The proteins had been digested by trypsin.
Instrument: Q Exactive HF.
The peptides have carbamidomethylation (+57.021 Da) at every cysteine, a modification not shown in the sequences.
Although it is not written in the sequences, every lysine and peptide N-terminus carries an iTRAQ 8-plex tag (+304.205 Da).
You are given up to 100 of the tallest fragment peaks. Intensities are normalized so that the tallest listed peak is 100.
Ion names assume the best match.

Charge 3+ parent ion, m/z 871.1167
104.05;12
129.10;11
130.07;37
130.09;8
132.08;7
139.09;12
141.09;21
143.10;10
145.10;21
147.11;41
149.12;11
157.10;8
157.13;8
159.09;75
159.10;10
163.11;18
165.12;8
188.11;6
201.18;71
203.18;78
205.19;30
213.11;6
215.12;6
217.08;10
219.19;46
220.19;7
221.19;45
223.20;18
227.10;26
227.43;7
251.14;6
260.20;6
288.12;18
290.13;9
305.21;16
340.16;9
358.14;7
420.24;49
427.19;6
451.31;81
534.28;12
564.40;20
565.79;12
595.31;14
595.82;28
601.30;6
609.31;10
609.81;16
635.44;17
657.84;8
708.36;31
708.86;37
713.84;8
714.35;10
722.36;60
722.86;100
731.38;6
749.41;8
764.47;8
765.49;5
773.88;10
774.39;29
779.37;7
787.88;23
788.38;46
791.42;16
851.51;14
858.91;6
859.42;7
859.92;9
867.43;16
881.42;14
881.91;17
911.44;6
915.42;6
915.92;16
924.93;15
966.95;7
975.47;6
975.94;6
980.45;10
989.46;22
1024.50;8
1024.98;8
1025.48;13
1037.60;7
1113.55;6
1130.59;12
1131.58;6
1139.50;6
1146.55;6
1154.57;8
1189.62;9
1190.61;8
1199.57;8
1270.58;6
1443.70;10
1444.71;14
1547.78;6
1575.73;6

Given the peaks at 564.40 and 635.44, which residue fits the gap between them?
The residue matching the gap of 71.04 is alanine (A), residue mass 71.04.

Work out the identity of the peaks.
104.05  imm M
159.09  imm W
288.12  int. SEA
305.21  whole tag
340.16  int. PGAN
358.14  int. PEM
420.24  b1
427.19  int. PGANS
451.31  y1
534.28  b2
564.40  y2
565.79  b8 2+
609.31  b9 2+
635.44  y3
657.84  b10 2+
713.84  b11-NH3 2+
722.36  b11 2+
722.86  b11 2+ isotope
764.47  y4
774.39  b4-NH3
779.37  b12-NH3 2+
787.88  b12 2+
791.42  b4
851.51  y5
915.42  b14-H2O 2+
915.92  b14-NH3 2+
980.45  b15-NH3 2+
1037.60  y6
1113.55  b8-NH3
1130.59  b8
1443.70  b11
1444.71  b11 isotope

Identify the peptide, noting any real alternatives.
1. DNTRPGANSPEMWSEAIK: 0.99

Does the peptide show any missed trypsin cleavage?
No missed cleavages.

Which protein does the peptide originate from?
ATP-dependent RNA helicase (DDX1, A0A452E6Q6), residues 473 to 490; number of other genes with the same peptide: 2.

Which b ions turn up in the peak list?
b1, b2, b4, b8, b9, b10, b11 and b12.